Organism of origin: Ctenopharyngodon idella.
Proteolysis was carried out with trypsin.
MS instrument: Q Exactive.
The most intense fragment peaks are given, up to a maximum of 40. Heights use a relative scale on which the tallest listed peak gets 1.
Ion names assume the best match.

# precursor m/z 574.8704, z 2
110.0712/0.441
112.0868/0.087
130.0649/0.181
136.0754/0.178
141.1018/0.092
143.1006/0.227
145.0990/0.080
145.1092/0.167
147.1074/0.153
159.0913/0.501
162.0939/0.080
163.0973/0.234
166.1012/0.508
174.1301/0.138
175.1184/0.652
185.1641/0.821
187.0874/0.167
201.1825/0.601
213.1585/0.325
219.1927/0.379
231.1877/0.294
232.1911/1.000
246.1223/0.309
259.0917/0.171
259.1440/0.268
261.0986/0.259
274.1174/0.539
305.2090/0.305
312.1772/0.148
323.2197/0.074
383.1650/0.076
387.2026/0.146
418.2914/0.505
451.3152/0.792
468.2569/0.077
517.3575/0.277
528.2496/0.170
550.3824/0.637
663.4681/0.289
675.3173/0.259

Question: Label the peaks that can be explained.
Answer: 159.0913 -> imm(W), 185.1641 -> a2, 213.1585 -> b2, 387.2026 -> int SWL, 451.3152 -> y1, 468.2569 -> b4-H2O, 550.3824 -> y2, 663.4681 -> y3

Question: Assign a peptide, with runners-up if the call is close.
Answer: IVSWLVK(itraq8), 0.95

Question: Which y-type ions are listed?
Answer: y1, y2 and y3.

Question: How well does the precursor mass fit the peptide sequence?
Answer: Referenced to the computed m/z of 574.8709, the error is -0.8 ppm.